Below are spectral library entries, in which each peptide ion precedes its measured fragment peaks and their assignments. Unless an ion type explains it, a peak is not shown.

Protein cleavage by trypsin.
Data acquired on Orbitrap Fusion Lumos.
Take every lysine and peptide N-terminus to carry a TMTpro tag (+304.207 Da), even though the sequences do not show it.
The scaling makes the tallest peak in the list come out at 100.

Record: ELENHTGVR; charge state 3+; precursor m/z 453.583
175.119 / 57 y1
276.156 / 18 y5-H2O++
285.161 / 25 y5++
305.215 / 21 intact tag
331.208 / 44 y3
342.180 / 9 y6++
432.254 / 84 y4
434.257 / 68 b1
447.908 / 25 precursor-NH3+++
519.346 / 15 a2
547.341 / 100 b2
551.301 / 10 y5-H2O
569.314 / 33 y5
648.387 / 20 a3
666.334 / 10 y6-NH3
676.386 / 75 b3
683.357 / 29 y6
790.426 / 41 b4
812.398 / 17 y7
908.451 / 10 y8-NH3
925.480 / 30 y8
Assignment confidence: 95%

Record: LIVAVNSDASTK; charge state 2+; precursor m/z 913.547
305.213 / 27 intact tag
390.303 / 27 a1
418.298 / 100 b1
451.320 / 35 y1
503.389 / 13 a2
531.382 / 90 b2
552.369 / 27 y2
602.457 / 4 a3
630.450 / 76 b3
639.398 / 35 y3
692.425 / 5 y4-H2O
701.487 / 75 b4
710.437 / 46 y4
800.556 / 43 b5
825.465 / 14 y5
904.543 / 11 precursor-H2O++
1009.513 / 6 y7-NH3
1026.537 / 54 y7
1116.655 / 25 b8
1125.606 / 33 y8
1187.699 / 13 b9
1196.641 / 43 y9
1274.731 / 8 b10
1295.710 / 34 y10
1408.800 / 26 y11
Assignment confidence: 99%

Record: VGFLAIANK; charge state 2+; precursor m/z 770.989
305.214 / 71 intact tag
376.287 / 41 a1
389.217 / 11 GFLA internal
404.282 / 100 b1
451.320 / 99 y1
461.304 / 32 b2
565.361 / 65 y2
580.378 / 25 a3
608.376 / 64 b3
636.401 / 89 y3
693.462 / 14 a4
721.456 / 56 b4
749.487 / 39 y4
792.493 / 92 b5
820.524 / 39 y5
905.576 / 43 b6
933.604 / 19 y6
934.610 / 20 y6 M+1
976.615 / 23 b7
Assignment confidence: 99%

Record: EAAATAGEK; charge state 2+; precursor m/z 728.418
305.214 / 28 intact tag
434.258 / 100 b1
451.318 / 68 y1
505.296 / 62 b2
576.331 / 84 b3
637.385 / 82 y3
647.370 / 64 b4
708.425 / 52 y4
719.419 / 27 precursor-H2O++
730.409 / 18 b5-H2O
748.420 / 55 b5
809.473 / 62 y5
819.460 / 62 b6
876.474 / 33 b7
880.507 / 47 y6
951.546 / 33 y7
1005.521 / 32 b8
1022.584 / 49 y8
Assignment confidence: 99%